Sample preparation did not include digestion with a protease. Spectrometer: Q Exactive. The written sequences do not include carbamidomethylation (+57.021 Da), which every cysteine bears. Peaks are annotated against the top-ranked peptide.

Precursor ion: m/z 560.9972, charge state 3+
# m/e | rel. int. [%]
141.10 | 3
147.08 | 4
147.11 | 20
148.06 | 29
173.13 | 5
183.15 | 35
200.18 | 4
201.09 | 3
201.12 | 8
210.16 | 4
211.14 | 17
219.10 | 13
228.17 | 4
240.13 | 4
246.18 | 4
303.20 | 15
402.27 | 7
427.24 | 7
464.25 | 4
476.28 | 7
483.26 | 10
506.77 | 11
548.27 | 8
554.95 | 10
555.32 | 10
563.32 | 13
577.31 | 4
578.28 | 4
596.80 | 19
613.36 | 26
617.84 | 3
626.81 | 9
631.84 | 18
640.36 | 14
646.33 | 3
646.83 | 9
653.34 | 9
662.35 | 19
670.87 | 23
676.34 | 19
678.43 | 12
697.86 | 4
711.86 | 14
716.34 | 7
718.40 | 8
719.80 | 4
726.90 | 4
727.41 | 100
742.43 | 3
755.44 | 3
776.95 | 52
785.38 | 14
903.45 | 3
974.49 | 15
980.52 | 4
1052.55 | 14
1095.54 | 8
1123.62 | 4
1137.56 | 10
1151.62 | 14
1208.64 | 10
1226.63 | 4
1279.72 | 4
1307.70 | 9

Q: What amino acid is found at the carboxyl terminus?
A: Lysine (K).

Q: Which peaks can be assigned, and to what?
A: {"y1+": 147.11, "y2+": 246.18, "y3+": 303.20, "y4+": 402.27, "y8+": 755.44, "y13++": 613.36, "y14++": 670.87, "y15++": 727.41, "y16++": 776.95, "b2+": 228.17, "b13+": 1279.72, "b13++": 640.36, "b15++": 718.40, "b2-H2O+": 210.16, "b2-NH3+": 211.14, "b13-NH3++": 631.84, "a2+": 200.18, "precursor-NH3+++": 555.32, "internal-PAA": 240.13}

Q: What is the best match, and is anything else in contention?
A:
1. KVLDAVRGSPAANVGVK (0.99)